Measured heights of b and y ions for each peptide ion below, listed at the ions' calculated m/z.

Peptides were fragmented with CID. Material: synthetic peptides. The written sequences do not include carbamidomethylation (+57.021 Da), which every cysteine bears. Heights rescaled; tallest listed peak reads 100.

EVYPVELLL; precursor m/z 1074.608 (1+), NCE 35
```
489.234|4 "b4";
588.303|3 "b5";
683.434|38 "y6";
717.345|7 "b6";
830.429|35 "b7";
846.497|23 "y7";
943.513|100 "b8";
945.566|1 "y8"
```

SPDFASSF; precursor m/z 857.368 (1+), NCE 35
```
300.119|15 "b3";
340.150|3 "y3";
411.187|4 "y4";
447.187|35 "b4";
518.225|100 "b5";
558.256|18 "y5";
605.257|46 "b6";
673.283|7 "y6";
692.289|68 "b7";
770.336|3 "y7"
```

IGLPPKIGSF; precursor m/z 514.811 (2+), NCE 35
```
166.086|2 "y1";
171.113|3 "b2";
284.197|20 "b3";
373.216|100 "y7^2+";
381.250|3 "b4";
423.224|2 "y4";
429.758|20 "y8^2+";
432.271|3 "b9^2+";
606.397|1 "b6";
648.372|8 "y6";
719.481|1 "b7";
745.424|81 "y7";
863.535|3 "b9";
915.530|2 "y9"
```